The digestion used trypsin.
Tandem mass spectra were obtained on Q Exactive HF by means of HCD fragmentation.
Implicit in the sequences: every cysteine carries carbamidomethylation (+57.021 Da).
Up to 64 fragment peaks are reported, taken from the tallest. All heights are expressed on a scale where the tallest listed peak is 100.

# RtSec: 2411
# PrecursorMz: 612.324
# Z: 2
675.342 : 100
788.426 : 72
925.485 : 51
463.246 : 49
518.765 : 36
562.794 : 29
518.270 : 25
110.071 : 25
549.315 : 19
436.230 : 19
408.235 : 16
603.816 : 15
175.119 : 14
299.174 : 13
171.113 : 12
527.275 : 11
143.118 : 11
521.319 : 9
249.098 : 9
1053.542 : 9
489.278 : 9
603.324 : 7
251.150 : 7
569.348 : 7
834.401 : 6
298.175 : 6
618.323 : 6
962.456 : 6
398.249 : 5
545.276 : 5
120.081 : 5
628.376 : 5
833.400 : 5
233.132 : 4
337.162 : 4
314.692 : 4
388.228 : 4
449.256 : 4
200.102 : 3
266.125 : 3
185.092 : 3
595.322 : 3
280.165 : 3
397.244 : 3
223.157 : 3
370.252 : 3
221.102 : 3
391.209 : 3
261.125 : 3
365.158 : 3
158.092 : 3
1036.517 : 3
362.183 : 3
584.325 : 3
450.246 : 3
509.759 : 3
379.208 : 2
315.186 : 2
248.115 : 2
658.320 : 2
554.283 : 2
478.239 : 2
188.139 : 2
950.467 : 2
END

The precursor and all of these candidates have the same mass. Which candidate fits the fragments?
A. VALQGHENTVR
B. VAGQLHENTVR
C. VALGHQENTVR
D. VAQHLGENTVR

The answer is D, VAQHLGENTVR. b and y ions matched in the spectrum: 8 for A, 8 for B, 8 for C and 15 for D.

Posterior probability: 0.90
Peaks accounted for: 175.12 y1 | 489.28 y4 | 618.32 y5 | 675.34 y6 | 788.43 y7 | 925.49 y8 | 463.25 y8^2+ | 1053.54 y9 | 527.28 y9^2+ | 562.79 y10^2+ | 171.11 b2 | 299.17 b3 | 436.23 b4 | 549.32 b5 | 950.47 b9 | 158.09 y1-NH3 | 658.32 y6-NH3 | 1036.52 y9-NH3 | 518.27 y9-H2O^2+ | 518.77 y9-NH3^2+ | 554.28 y10-NH3^2+ | 143.12 a2 | 408.24 a4 | 521.32 a5 | 603.32 parent-H2O^2+ | 603.82 parent-NH3^2+ | 200.10 internal AQ | 223.16 internal HL-CO | 251.15 internal HL | 266.13 internal QH | 337.16 internal AQH | 379.21 internal QHL | 450.25 internal AQHL | 110.07 immonium H